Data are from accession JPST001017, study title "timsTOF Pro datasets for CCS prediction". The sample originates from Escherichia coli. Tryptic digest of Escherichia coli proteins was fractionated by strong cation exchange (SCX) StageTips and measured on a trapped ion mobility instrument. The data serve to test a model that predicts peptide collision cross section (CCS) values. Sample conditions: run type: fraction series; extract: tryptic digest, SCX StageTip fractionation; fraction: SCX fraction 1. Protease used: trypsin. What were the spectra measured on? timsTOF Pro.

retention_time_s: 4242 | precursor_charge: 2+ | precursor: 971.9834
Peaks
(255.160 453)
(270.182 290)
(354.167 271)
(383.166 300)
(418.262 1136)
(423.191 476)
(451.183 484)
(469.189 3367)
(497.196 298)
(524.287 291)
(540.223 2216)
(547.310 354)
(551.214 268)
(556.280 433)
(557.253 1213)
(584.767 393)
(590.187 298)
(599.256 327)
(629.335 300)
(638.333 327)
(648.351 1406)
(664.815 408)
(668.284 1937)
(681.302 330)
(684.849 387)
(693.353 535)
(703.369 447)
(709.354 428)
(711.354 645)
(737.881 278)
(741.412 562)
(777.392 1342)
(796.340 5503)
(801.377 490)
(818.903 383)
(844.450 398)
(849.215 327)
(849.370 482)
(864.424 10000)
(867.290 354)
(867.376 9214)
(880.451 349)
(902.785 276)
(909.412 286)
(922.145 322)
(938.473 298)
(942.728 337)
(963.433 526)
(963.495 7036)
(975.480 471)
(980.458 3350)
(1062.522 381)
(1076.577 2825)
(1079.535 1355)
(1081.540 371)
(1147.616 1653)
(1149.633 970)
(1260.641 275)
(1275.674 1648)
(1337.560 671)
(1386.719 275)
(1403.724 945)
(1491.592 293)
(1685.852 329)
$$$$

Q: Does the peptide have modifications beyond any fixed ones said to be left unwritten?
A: Yes, the peptide carries cyclisation to pyroglutamate on the N-terminus.

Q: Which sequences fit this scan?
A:
1. [Gln->pyro-Glu]-QELDAQQALVSETEGTIK - 99%

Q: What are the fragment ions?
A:
b3 354.167
y4 418.262
b4-H2O 451.183
b4 469.189
b5 540.223
y5 547.310
y12-H2O++ 629.335
y12++ 638.333
y6 648.351
b6 668.284
y13-H2O++ 693.353
y14++ 737.881
y7 777.392
b7 796.340
b8-H2O 849.370
y8 864.424
b8 867.376
b9-NH3 963.433
y9 963.495
b9 980.458
y10 1076.577
b10 1079.535
y11 1147.616
y12 1275.674
y13-NH3 1386.719
y13 1403.724
y16-NH3 1685.852

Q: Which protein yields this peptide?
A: Multidrug resistance protein MdtA (mdtA, Q8X7J5), residues 163 to 180.

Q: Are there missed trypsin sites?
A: No, none.

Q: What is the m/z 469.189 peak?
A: Identity of m/z 469.189: b4 - the first 4 residues (QELD), charge 1+.